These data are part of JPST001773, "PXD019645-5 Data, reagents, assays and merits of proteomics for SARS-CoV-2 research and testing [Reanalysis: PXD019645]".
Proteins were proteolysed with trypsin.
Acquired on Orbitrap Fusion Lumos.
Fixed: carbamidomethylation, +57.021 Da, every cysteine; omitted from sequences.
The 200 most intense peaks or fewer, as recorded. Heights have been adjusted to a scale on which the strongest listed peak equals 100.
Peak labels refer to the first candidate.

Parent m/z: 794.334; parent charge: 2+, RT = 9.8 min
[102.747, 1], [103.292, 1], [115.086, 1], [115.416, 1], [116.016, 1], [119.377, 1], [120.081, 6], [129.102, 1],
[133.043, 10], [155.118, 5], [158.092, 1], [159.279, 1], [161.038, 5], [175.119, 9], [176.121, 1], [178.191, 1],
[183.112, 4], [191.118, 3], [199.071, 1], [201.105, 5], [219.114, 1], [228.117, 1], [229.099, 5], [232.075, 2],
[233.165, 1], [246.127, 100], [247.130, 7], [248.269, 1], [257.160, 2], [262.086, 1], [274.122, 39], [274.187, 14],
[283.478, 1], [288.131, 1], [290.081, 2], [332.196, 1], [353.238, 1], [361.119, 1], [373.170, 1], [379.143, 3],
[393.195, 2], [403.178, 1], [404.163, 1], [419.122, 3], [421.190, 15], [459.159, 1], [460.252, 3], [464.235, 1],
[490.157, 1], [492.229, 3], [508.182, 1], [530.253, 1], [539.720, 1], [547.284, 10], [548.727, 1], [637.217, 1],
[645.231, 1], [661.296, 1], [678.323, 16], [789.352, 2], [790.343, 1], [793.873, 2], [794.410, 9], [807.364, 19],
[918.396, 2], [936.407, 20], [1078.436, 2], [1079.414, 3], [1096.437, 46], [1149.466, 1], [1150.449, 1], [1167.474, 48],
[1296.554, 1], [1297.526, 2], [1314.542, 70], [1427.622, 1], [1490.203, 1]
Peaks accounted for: F immonium = 120.081; a(1) = 133.043; y(1)-NH3 = 158.092; y(1) = 175.119; y(1) 13C = 176.121; FA-CO internal = 191.118; FA internal = 219.114; AC internal = 232.075; a(2) = 246.127; a(2) 13C = 247.130; y(2)-NH3 = 257.160; CE-CO internal = 262.086; b(2) = 274.122; y(2) = 274.187; CE internal = 290.081; IFA internal = 332.196; ACE internal = 361.119; SGEV internal = 373.170; FAC internal = 379.143; a(3) = 393.195; b(3)-H2O = 403.178; CEE internal = 419.122; b(3) = 421.190; y(4) = 460.252; a(4) = 464.235; ACEE internal = 490.157; b(4) = 492.229; FACE internal = 508.182; y(5)-NH3 = 530.253; y(9)-H2O++ = 539.720; y(5) = 547.284; y(9)++ = 548.727; y(6)-NH3 = 661.296; y(6) = 678.323; y(7)-H2O = 789.352; y(7)-NH3 = 790.343; y(7) = 807.364; y(8)-H2O = 918.396; y(8) = 936.407; y(9)-H2O = 1078.436; y(9)-NH3 = 1079.414; y(9) = 1096.437; y(10)-H2O = 1149.466; y(10)-NH3 = 1150.449; y(10) = 1167.474; y(11)-NH3 = 1297.526; y(11) = 1314.542; y(12) = 1427.622
First choice: CIFACEEMSGEVR (99%)
PTMs: only the fixed ones | Chemical formula: C64H102N18O23S3 | Monoisotopic mass: 1586.6527 Da | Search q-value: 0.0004 | Observed mass: 1586.653 Da